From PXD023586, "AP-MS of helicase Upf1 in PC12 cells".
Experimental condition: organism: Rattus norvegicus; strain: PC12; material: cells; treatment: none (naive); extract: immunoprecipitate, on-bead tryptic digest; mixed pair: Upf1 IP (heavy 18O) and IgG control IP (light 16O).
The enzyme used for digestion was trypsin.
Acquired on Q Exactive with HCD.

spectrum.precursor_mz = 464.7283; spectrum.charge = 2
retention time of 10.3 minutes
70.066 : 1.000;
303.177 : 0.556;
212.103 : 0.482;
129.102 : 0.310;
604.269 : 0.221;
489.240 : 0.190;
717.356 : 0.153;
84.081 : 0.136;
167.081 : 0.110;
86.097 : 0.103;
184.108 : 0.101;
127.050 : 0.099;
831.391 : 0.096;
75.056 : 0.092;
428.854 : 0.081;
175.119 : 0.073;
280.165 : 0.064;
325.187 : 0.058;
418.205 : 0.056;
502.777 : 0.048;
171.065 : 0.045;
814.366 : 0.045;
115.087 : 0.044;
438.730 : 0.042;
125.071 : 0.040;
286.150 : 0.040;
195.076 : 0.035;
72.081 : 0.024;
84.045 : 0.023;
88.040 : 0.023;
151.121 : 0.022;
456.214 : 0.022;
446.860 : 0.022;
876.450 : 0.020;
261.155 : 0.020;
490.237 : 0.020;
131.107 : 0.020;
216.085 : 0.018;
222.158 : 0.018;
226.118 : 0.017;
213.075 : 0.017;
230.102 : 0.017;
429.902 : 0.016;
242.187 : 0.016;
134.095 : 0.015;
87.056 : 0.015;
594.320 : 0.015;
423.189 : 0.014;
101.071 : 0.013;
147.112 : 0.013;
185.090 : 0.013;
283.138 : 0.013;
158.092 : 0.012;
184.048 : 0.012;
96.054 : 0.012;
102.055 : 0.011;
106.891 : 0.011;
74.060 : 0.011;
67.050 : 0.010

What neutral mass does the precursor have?
That works out to 927.442 Da: (m/z − 1.00728) × 2.

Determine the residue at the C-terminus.
R, arginine.

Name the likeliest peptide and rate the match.
- PNLN(deam)ADQR [confident]

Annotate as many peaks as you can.
y1 175.119, y2 303.177, y3 418.205, y4 489.240, y5 604.269, y6 717.356, y7 831.391, b2 212.103, b3 325.187, y1-NH3 158.092, y2-NH3 286.150, y7-NH3 814.366, b2-NH3 195.076, b4-NH3 423.189, a2 184.108, prec-NH3^2+ 456.214, imm. P 70.066, imm. Q-NH3 84.045, imm. L/I 86.097, imm. N 87.056, imm. D 88.040, imm. Q 101.071

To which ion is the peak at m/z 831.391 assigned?
Assignment for m/z 831.391: y7, i.e. the last 7 residues (NLNADQR), charge 1+.

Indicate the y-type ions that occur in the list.
y1, y2, y3, y4, y5, y6 and y7.

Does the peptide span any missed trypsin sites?
No missed cleavages.

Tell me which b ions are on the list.
b2 and b3.